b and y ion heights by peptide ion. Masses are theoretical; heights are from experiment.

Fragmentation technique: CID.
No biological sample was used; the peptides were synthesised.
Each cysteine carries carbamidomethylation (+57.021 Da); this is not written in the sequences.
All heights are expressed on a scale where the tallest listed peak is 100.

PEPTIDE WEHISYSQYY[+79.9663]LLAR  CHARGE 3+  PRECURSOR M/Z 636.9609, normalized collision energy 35
227.098 (2) = b3^2+
246.156 (37) = y2
316.129 (2) = b2
327.156 (3) = b5^2+
358.181 (8) = y5^2+
359.240 (35) = y3
408.687 (6) = b6^2+
439.712 (93) = y6^2+
452.203 (8) = b7^2+
453.188 (9) = b3
472.324 (49) = y4
503.742 (32) = y7^2+
516.233 (67) = b8^2+
547.258 (40) = y8^2+
566.272 (27) = b4
597.764 (40) = b9^2+
628.789 (42) = y9^2+
653.304 (10) = b5
672.305 (16) = y10^2+
715.354 (100) = y5
719.279 (33) = b10^2+
728.847 (10) = y11^2+
775.821 (20) = b11^2+
797.377 (11) = y12^2+
816.367 (27) = b6
832.363 (41) = b12^2+
861.898 (4) = y13^2+
867.882 (11) = b13^2+
878.417 (85) = y6
903.400 (21) = b7
1006.476 (2) = y7
1031.458 (44) = b8
1093.508 (1) = y8
1194.521 (2) = b9
1256.571 (1) = y9

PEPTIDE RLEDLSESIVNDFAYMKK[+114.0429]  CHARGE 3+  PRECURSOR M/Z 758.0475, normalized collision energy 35
257.635 (7) = b4^2+
261.156 (29) = y1
270.192 (2) = b2
314.177 (7) = b5^2+
342.181 (9) = y4^2+
357.693 (16) = b6^2+
377.699 (8) = y5^2+
389.251 (31) = y2
399.235 (13) = b3
422.214 (7) = b7^2+
451.234 (7) = y6^2+
465.730 (12) = b8^2+
514.262 (20) = b4
520.291 (40) = y3
522.272 (20) = b9^2+
565.769 (17) = y8^2+
571.806 (23) = b10^2+
615.303 (27) = y9^2+
627.346 (52) = b5
628.828 (32) = b11^2+
671.845 (20) = y10^2+
683.354 (100) = y4
686.341 (54) = b12^2+
714.378 (52) = b6
715.361 (40) = y11^2+
759.875 (3) = b13^2+
779.882 (11) = y12^2+
795.394 (27) = b14^2+
823.398 (14) = y13^2+
843.421 (41) = b7
876.926 (14) = b15^2+
879.940 (16) = y14^2+
901.460 (63) = y6
930.453 (45) = b8
937.454 (8) = y15^2+
942.446 (26) = b16^2+
1001.975 (16) = y16^2+
1006.493 (26) = b17^2+
1016.487 (45) = y7
1043.537 (62) = b9
1058.517 (5) = y17^2+
1130.530 (46) = y8
1142.605 (24) = b10
1229.598 (13) = y9
1256.648 (3) = b11
1342.682 (3) = y10
1371.675 (7) = b12
1589.781 (1) = b14
1752.844 (2) = b15

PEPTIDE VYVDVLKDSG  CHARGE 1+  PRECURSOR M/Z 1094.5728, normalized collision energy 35
362.207 (1) = b3
406.193 (15) = y4
477.234 (23) = b4
519.277 (23) = y5
576.303 (20) = b5
618.346 (17) = y6
689.387 (40) = b6
733.373 (13) = y7
817.482 (14) = b7
832.441 (8) = y8
932.509 (100) = b8
995.504 (2) = y9
1019.541 (84) = b9

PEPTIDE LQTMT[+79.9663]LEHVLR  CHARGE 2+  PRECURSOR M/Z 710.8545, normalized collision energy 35
242.150 (12) = b2
288.203 (18) = y2
327.190 (4) = y5^2+
343.198 (11) = b3
383.732 (3) = y6^2+
387.271 (18) = y3
474.238 (5) = b4
517.722 (4) = b8^2+
524.330 (55) = y4
539.759 (12) = y8^2+
567.257 (4) = b9^2+
590.283 (54) = y9^2+
623.799 (5) = b10^2+
653.373 (100) = y5
654.312 (26) = y10^2+
655.252 (12) = b5
766.457 (29) = y6
768.336 (2) = b6
897.379 (6) = b7
947.471 (13) = y7
1034.438 (8) = b8
1078.511 (9) = y8
1133.506 (8) = b9
1179.559 (28) = y9
1246.590 (11) = b10

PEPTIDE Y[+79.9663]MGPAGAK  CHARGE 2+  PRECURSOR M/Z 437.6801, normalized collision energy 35
147.113 (3) = y1
218.150 (2) = y2
275.171 (6) = y3
346.208 (1) = y4
375.077 (26) = b2
443.261 (2) = y5
500.283 (100) = y6
600.189 (5) = b5
631.323 (2) = y7
657.210 (3) = b6
728.247 (6) = b7

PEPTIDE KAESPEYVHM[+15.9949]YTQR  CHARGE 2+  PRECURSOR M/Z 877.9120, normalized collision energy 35
329.182 (15) = b3
404.225 (15) = y3
416.214 (15) = b4
567.289 (23) = y4
642.309 (15) = b6
670.309 (15) = y10^2+
713.825 (8) = y11^2+
714.324 (46) = y5
778.346 (31) = y12^2+
805.373 (23) = b7
813.865 (100) = y13^2+
851.383 (69) = y6
904.441 (38) = b8
950.451 (23) = y7
1041.500 (23) = b9
1113.515 (31) = y8
1188.535 (8) = b10
1339.610 (62) = y10
1426.642 (23) = y11

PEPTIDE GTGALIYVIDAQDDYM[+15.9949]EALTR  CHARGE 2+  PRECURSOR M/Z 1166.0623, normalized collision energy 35
389.251 (6) = y3
400.219 (2) = b5
460.288 (6) = y4
513.303 (5) = b6
589.330 (8) = y5
676.366 (5) = b7
736.366 (10) = y6
775.435 (15) = b8
828.383 (1) = y14^2+
888.519 (14) = b9
899.429 (14) = y7
909.914 (1) = y15^2+
966.456 (3) = y16^2+
1003.546 (16) = b10
1014.456 (23) = y8
1022.998 (1) = y17^2+
1058.517 (2) = y18^2+
1074.583 (15) = b11
1087.028 (2) = y19^2+
1129.483 (52) = y9
1137.552 (2) = y20^2+
1202.642 (9) = b12
1257.542 (49) = y10
1317.668 (8) = b13
1328.579 (57) = y11
1432.695 (7) = b14
1443.606 (100) = y12
1556.690 (70) = y13
1595.759 (5) = b15
1655.758 (35) = y14
1742.794 (3) = b16
1818.821 (36) = y15
1871.837 (4) = b17
1931.906 (5) = y16
1942.874 (6) = b18

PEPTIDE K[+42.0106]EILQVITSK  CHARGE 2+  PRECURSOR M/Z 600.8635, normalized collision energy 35
234.145 (7) = y2
300.155 (33) = b2
335.193 (36) = y3
394.747 (6) = y7^2+
413.239 (44) = b3
448.277 (26) = y4
526.324 (13) = b4
527.811 (2) = b9^2+
547.345 (23) = y5
654.382 (9) = b5
675.404 (36) = y6
753.451 (17) = b6
788.488 (76) = y7
866.535 (24) = b7
901.572 (100) = y8
967.582 (6) = b8
1030.614 (7) = y9
1054.614 (2) = b9

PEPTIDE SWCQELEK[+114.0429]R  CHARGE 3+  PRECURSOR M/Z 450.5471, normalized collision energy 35
175.119 (4) = y1
209.132 (2) = y2^2+
273.653 (1) = y3^2+
274.119 (28) = b2
330.195 (9) = y4^2+
394.717 (7) = y5^2+
417.257 (15) = y2
434.149 (6) = b3
458.746 (1) = y6^2+
538.761 (100) = y7^2+
546.299 (21) = y3
562.208 (18) = b4
588.261 (7) = b8^2+
631.801 (4) = y8^2+
659.383 (6) = y4
691.250 (10) = b5
788.426 (5) = y5

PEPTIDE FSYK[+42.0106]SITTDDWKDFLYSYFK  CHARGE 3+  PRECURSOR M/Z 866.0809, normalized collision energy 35
294.181 (2) = y2
398.171 (1) = b3
457.245 (2) = y3
485.748 (2) = b8^2+
543.261 (1) = b9^2+
544.277 (5) = y4
568.277 (7) = b4
605.811 (5) = y9^2+
655.309 (2) = b5
693.814 (3) = b11^2+
698.850 (21) = y10^2+
707.340 (6) = y5
756.364 (12) = y11^2+
757.862 (4) = b12^2+
768.393 (3) = b6
813.877 (10) = y12^2+
815.375 (5) = b13^2+
820.424 (10) = y6
888.909 (2) = b14^2+
914.925 (36) = y14^2+
945.451 (2) = b15^2+
967.492 (7) = y7
970.488 (3) = b8
971.467 (24) = y15^2+
1014.983 (100) = y16^2+
1070.499 (2) = b17^2+
1082.519 (13) = y8
1085.515 (3) = b9
1100.036 (47) = y17^2+
1152.031 (1) = b18^2+
1181.568 (36) = y18^2+
1200.542 (6) = b10
1210.614 (6) = y9
1225.083 (14) = y19^2+
1396.694 (2) = y10

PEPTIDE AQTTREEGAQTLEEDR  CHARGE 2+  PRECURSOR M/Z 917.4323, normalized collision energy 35
290.146 (28) = y2
419.188 (28) = y3
548.231 (4) = y4
558.299 (4) = b5
638.786 (4) = y11^2+
643.820 (4) = b12^2+
661.315 (24) = y5
687.342 (20) = b6
708.342 (12) = b13^2+
716.837 (4) = y12^2+
762.363 (8) = y6
767.361 (40) = y13^2+
816.385 (76) = b7
817.884 (20) = y14^2+
830.376 (8) = b15^2+
873.406 (56) = b8
881.914 (36) = y15^2+
890.421 (36) = y7
944.443 (8) = b9
961.458 (16) = y8
1018.480 (100) = y9
1072.502 (24) = b10
1147.523 (40) = y10
1173.549 (20) = b11
1276.565 (20) = y11
1286.634 (16) = b12
1415.676 (80) = b13
1544.719 (28) = b14
1659.746 (84) = b15

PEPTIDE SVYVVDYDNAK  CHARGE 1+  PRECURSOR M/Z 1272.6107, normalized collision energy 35
447.220 (20) = y4
449.239 (13) = b4
548.308 (9) = b5
610.283 (100) = y5
663.335 (8) = b6
725.310 (70) = y6
824.378 (50) = y7
826.398 (8) = b7
923.447 (39) = y8
941.425 (11) = b8
1055.468 (7) = b9
1086.510 (58) = y9
1126.505 (62) = b10
1185.579 (2) = y10

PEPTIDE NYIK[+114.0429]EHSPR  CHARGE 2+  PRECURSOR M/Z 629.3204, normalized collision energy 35
248.635 (2) = y4^2+
272.172 (16) = y2
278.114 (6) = b2
359.204 (15) = y3
391.198 (15) = b3
434.225 (14) = y6^2+
450.222 (2) = b6^2+
490.767 (26) = y7^2+
493.738 (4) = b7^2+
496.263 (32) = y4
542.265 (4) = b8^2+
572.299 (100) = y8^2+
762.378 (5) = b5
867.443 (33) = y6
899.437 (12) = b6
980.527 (18) = y7
986.469 (7) = b7
1083.522 (4) = b8
1143.591 (2) = y8

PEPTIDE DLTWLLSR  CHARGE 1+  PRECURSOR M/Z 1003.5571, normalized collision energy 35
488.319 (1) = y4
516.245 (1) = b4
629.329 (6) = b5
674.398 (3) = y5
742.413 (2) = b6
775.446 (6) = y6
829.445 (1) = b7
888.530 (100) = y7